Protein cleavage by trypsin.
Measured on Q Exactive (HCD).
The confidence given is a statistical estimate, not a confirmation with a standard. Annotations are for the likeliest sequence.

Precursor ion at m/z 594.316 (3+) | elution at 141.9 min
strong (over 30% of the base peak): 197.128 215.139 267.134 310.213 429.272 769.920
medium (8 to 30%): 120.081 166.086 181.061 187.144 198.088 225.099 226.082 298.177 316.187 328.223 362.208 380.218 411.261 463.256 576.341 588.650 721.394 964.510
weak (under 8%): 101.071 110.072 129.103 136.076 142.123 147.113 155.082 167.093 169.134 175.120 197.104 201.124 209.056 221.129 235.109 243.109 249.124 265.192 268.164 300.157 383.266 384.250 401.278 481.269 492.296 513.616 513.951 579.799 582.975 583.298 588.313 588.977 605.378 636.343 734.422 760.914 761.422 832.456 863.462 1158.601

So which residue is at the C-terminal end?
Arginine [R].

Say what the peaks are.
- 175.12: y1 +R
- 492.30: y4 +GFL
- 605.38: y5 +L
- 734.42: y6 +E
- 863.46: y7 +E
- 964.51: y8 +T
- 1158.60: y9 +H[Carbamidomethyl]
- 579.80: y9^2
- 636.34: y10^2 +L
- 721.39: y12^2 +GL
- 481.27: y12^3
- 769.92: y13^2 +P
- 513.62: y13^3
- 243.11: b2 +QN
- 760.91: y13-H2O^2
- 225.10: b2-H2O
- 226.08: b2-NH3
- 101.07: a1
- 588.31: precursor-H2O^3
- 268.16: internal PGL
- 300.16: internal ELG
- 110.07: Imm-H
- 120.08: Imm-F
- 513.95: y13^3 iso1
- 588.65: precursor-H2O^3 iso1
- 761.42: y13-H2O^2 iso1

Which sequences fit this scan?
{"QNPGLLH[Carbamidomethyl]TEELGFLR": "fairly confident, 90%"}